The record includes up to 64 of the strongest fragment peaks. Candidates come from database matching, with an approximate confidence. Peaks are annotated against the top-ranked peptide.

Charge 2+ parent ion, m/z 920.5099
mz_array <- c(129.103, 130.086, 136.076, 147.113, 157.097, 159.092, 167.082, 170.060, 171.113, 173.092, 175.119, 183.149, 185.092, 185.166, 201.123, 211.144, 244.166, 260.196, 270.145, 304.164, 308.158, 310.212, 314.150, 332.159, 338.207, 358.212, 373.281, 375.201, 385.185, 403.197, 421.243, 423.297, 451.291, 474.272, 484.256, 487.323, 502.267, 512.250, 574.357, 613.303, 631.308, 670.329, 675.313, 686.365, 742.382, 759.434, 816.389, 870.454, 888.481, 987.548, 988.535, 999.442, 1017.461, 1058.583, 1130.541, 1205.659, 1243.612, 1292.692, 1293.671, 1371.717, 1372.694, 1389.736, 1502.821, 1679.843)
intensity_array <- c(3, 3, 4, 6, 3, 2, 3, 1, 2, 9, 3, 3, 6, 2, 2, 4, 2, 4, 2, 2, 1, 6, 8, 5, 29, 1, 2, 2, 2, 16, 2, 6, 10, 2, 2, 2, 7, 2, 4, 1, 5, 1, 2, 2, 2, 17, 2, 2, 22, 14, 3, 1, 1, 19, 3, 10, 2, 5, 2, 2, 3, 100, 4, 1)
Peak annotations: 147.113 y1 +K | 260.196 y2 +L | 373.281 y3 +L | 487.323 y4 +N | 574.357 y5 +S | 759.434 y7 +GQ | 888.481 y8 +E | 987.548 y9 +V | 1058.583 y10 +A | 1205.659 y11 +F | 1292.692 y12 +S | 1389.736 y13 +P | 1502.821 y14 +L | 338.207 b3 +[Gln->pyro-Glu]-QLL | 451.291 b4 +L | 129.103 y1-H2O | 130.086 y1-NH3 | 1371.717 y13-H2O | 686.365 y13-H2O 2+ | 310.212 a3 | 423.297 a4 | 157.097 int. PS-CO | 167.082 int. PS-H2O | 171.113 int. AV | 183.149 int. LP-CO | 185.092 int. PS | 211.144 int. LP | 314.150 int. PSF-H2O | 332.159 int. PSF | 403.197 int. PSFA | 502.267 int. PSFAV | 631.308 int. PSFAVE
Proposed peptide: [Gln->pyro-Glu]-QLLLPSFAVEGQSNLLK
ID confidence: 99%
PTMs: cyclisation to pyroglutamate on the N-terminus; Elemental formula: C85H138N20O25; Calculated monoisotopic mass: 1839.0142 Da; Precursor mass error: -4.9 ppm; Cleavages seen: 13 of 16; Source protein: Adenylyltransferase and sulfurtransferase MOCS3 (MOCS3, Q9ZNW0); Residues: 75-91; Residues the ladder does not order: Q1-L3, G11-Q12

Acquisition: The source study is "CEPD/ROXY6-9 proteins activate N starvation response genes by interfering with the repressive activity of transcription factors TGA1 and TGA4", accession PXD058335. Taxon: Arabidopsis thaliana. Sample conditions: strain: Col-0; material: root; treatment: biotin 150 µM, 1 h; extract: streptavidin pull-down of biotinylated proteins. For digestion, trypsin was used. Instrument for these spectra: Q Exactive HF. Processing: isotope clusters collapsed and converted to charge 1; other peaks left as measured.